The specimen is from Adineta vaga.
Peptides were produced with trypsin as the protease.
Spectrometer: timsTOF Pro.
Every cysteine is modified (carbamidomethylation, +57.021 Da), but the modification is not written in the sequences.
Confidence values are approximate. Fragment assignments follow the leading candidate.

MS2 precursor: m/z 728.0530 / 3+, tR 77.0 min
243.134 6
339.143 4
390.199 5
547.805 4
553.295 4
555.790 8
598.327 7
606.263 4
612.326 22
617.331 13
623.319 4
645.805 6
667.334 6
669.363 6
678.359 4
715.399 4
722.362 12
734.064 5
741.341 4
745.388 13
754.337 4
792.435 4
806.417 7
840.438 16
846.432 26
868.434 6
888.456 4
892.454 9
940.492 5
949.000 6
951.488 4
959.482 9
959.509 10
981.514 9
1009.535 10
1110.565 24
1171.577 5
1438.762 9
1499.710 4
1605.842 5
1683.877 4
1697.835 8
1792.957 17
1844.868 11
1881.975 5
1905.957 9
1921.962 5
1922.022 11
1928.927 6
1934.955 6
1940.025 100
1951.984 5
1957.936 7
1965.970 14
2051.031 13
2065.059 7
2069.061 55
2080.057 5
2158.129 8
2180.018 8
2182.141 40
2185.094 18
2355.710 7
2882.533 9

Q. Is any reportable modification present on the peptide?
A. No, nothing to report.

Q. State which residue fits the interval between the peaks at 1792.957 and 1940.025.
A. A gap of 147.068 fits phenylalanine (F), residue mass 147.068.

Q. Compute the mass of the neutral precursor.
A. Applying (m/z − 1.00728) × 3 yields 2181.137 Da.

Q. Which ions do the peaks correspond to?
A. {"745.39": "y6", "846.43": "y7", "959.51": "y8", "840.44": "y14++", "1792.96": "y15", "598.33": "y15+++", "1940.03": "y16", "2069.06": "y17", "243.13": "b2", "390.20": "b3", "617.33": "b5", "1110.57": "b9", "555.79": "b9++", "612.33": "b10++", "1922.02": "b16", "2051.03": "y17-H2O", "888.46": "b15-H2O++", "1009.54": "b17-H2O++", "2182.14": "precursor"}

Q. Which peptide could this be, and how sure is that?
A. IEFLNDHIQLLTQDLQNK (prob. 98%)